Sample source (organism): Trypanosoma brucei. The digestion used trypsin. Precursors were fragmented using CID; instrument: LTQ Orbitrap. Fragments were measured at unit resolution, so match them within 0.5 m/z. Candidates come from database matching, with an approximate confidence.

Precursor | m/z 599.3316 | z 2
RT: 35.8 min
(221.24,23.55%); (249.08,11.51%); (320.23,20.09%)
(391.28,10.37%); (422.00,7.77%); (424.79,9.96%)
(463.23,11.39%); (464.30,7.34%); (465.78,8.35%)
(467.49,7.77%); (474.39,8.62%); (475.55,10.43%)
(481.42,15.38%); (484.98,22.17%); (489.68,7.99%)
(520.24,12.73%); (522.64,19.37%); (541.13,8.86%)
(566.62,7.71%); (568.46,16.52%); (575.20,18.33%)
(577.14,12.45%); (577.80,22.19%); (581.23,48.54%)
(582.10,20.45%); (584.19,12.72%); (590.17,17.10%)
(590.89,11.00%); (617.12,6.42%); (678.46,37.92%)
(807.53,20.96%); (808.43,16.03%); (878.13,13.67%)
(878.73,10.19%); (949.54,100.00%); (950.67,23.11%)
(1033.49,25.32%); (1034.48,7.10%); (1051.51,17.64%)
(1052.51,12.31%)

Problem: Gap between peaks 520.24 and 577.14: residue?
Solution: A difference of 56.90 is observed; it matches glycine (G), residue mass 57.02.

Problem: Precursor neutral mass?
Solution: That works out to 1196.649 Da: (m/z − 1.00728) × 2.

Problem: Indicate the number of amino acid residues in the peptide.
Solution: 11 residues.

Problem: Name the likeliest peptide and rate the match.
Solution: TFAAEGFTLIK
Conf.: very high
Other possibilities: none in contention

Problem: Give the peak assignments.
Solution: 221.24 is a2+, 249.08 is b2+, 320.23 is b3+, 391.28 is b4+, 474.39 is y4+, 475.55 is y9++, 520.24 is b5+, 577.14 is b6+, 590.17 is prec-H2O++, 678.46 is y6+, 807.53 is y7+, 949.54 is y9+, 950.67 is y9+ iso1, 1033.49 is b10-H2O+, 1051.51 is b10+, 1052.51 is b10+ iso1

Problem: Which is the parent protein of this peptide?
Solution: Uncharacterized protein (Tb10.70.5900, Q38C50), residues 164 to 174.